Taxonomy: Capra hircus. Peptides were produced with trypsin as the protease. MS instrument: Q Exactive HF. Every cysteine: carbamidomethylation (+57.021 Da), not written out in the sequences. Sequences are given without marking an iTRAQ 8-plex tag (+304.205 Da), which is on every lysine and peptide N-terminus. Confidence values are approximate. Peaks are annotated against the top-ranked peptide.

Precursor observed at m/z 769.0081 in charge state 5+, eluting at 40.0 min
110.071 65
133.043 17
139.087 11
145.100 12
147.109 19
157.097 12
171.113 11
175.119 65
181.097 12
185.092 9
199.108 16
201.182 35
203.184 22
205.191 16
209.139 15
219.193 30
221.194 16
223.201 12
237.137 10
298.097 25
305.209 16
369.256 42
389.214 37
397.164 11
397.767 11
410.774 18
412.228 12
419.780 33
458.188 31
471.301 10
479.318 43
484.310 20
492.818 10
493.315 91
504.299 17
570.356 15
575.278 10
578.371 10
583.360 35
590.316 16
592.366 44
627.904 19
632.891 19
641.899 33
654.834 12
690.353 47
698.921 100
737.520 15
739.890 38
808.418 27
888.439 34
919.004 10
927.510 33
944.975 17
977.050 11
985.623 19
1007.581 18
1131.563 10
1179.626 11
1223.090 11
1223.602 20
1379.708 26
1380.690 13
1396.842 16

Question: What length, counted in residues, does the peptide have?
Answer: Number of residues: 27.

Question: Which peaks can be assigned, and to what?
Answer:
m/z 175.119: y_1
m/z 389.214: y_3
m/z 575.278: y_5
m/z 1007.581: y_6
m/z 504.299: y_6 2+
m/z 1179.626: y_8
m/z 590.316: y_8 2+
m/z 654.834: y_9 2+
m/z 1379.708: y_10
m/z 690.353: y_10 2+
m/z 739.890: y_11 2+
m/z 808.418: y_12 2+
m/z 888.439: y_13 2+
m/z 944.975: y_14 2+
m/z 1223.090: y_20 2+
m/z 737.520: b_1
m/z 369.256: b_1 2+
m/z 419.780: b_2 2+
m/z 985.623: b_3
m/z 493.315: b_3 2+
m/z 592.366: b_5 2+
m/z 641.899: b_6 2+
m/z 1396.842: b_7
m/z 698.921: b_7 2+
m/z 927.510: b_12 2+
m/z 977.050: b_13 2+
m/z 410.774: b_2-H2O 2+
m/z 484.310: b_3-H2O 2+
m/z 583.360: b_5-H2O 2+
m/z 632.891: b_6-H2O 2+
m/z 919.004: b_12-NH3 2+
m/z 157.097: int(PS-CO)
m/z 171.113: int(VA)
m/z 181.097: int(PT-H2O)
m/z 185.092: int(PS)
m/z 199.108: int(PT)
m/z 298.097: int(CH)
m/z 397.164: int(CHV)
m/z 458.188: int(PSTGD)
m/z 110.071: imm H
m/z 133.043: imm C(cam)
m/z 1223.602: y_20 2+ M+1

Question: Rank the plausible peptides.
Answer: KTFPTVNPSTGDVICHVAEGDKADVDR 0.99